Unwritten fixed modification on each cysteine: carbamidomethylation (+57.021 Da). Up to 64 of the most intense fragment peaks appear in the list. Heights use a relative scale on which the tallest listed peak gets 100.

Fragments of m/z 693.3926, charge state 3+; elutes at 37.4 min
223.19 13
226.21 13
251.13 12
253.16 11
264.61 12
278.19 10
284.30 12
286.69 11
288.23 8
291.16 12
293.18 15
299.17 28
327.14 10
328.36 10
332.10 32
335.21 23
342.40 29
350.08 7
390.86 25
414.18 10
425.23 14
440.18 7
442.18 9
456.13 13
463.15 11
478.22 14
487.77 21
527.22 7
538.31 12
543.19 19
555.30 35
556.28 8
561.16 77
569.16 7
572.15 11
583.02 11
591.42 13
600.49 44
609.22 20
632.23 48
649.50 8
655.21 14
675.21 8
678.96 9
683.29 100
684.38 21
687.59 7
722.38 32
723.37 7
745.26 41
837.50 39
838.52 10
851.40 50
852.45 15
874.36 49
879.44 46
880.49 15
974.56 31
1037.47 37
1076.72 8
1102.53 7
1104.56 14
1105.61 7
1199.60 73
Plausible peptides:
#1 DRLGIQPVPQHDIAIHLR (0.99)
PTMs: none
Calculated mass: 2077.1545 Da
Bonds covered: 13 of 17
Protein match: Phenolic acid decarboxylase (bsdC, P94405)
Observed mass: 2077.156 Da
Order not shown by the fragments: D1-G4, L17-R18
What each peak is: [(278.19, "b_5(2+)"), (288.23, "y_2"), (342.40, "b_6(2+)"), (390.86, "b_7(2+)"), (414.18, "a_4"), (425.23, "y_3"), (440.18, "b_8(2+)"), (442.18, "b_4"), (487.77, "y_8(2+)"), (527.22, "a_5"), (538.31, "y_4"), (555.30, "b_5"), (556.28, "b_5 13C"), (591.42, "y_10-H2O(2+) or y_5-H2O"), (600.49, "y_10(2+)"), (609.22, "y_5"), (678.96, "b_12(2+)"), (683.29, "b_6"), (684.38, "b_6 13C"), (687.59, "parent-H2O(3+)"), (722.38, "y_6"), (723.37, "y_6 13C"), (837.50, "y_7"), (838.52, "y_7 13C"), (879.44, "b_8"), (880.49, "b_8 13C"), (974.56, "y_8"), (1102.53, "y_9"), (1104.56, "b_10"), (1105.61, "b_10 13C"), (1199.60, "y_10")]

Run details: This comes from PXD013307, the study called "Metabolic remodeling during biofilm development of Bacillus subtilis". The biological material was derived from Bacillus subtilis subsp. subtilis NCIB 3610 = ATCC 6051 = DSM 10. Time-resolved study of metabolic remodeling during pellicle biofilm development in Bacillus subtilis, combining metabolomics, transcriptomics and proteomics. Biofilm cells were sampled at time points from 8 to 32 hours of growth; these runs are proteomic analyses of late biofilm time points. The peptides come from proteins digested with trypsin. The experiment used HCD for fragmentation. Expect fragment mass errors of up to 0.5 m/z.